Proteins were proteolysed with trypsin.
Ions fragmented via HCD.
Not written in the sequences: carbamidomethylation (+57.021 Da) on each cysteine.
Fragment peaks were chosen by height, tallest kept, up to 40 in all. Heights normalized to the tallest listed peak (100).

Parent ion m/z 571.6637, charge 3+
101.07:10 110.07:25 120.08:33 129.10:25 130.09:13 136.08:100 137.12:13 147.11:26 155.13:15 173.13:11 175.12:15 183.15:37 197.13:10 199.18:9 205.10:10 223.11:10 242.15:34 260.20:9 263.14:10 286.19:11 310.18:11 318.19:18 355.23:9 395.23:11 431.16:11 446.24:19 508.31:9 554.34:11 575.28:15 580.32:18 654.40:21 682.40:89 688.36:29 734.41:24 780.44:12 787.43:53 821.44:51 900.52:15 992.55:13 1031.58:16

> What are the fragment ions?
immonium Q = 101.07, immonium F = 120.08, y_1-H2O = 129.10, y_1-NH3 = 130.09, y_1 = 147.11, y_5-H2O 2+ = 310.18, y_3 = 395.23, y_4 = 508.31, b_5 = 554.34, y_10 2+ = 580.32, a_6 = 654.40, b_6 = 682.40, y_6 = 734.41, y_7 = 821.44, y_9 = 1031.58

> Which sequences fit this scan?
* IRINGQPISPELFTK - 0.99

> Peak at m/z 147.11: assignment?
The peak at m/z 147.11 is y_1: the last residue (K), charge 1+.

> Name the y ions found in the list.
y1, y3, y4, y6, y7, y9 and y10.